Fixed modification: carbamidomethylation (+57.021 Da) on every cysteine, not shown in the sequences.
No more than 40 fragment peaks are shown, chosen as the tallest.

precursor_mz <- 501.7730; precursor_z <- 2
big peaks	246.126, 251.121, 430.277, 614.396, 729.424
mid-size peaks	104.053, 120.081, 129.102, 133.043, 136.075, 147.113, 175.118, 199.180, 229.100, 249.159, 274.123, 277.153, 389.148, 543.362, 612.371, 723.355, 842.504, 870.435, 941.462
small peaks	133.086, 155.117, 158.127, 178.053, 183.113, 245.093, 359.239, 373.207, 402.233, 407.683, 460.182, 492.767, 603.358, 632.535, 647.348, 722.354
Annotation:
ion	m/z
y(1) +R	175.118
y(3) +AL	359.239
y(4) +A	430.277
y(5) +L	543.362
y(6) +A	614.396
y(7) +D	729.424
y(8) +L	842.504
b(2) +CL	274.123
b(3) +D	389.148
b(4) +A	460.182
a(1)	133.043
a(2)	246.126
p-H2O++	492.767
Rank 1: CLDALAALR
Match probability: 99%
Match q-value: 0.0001 | From protein: Zinc finger RNA-binding protein (ZFR, Q96KR1) | Residues: 899-907 | Protein's organism: Homo sapiens | Order not fixed by the main ion series: A7-L8

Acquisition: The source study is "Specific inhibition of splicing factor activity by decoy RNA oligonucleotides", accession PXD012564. The sample originates from Homo sapiens. Conditions of this sample: strain: HEK293; material: nuclear extract; extract: biotinylated RNA oligonucleotide pull-down. Protein cleavage by trypsin. The data come from Q Exactive. Multiply charged fragments may be listed at their singly charged m/z, since the data were charge-deconvoluted.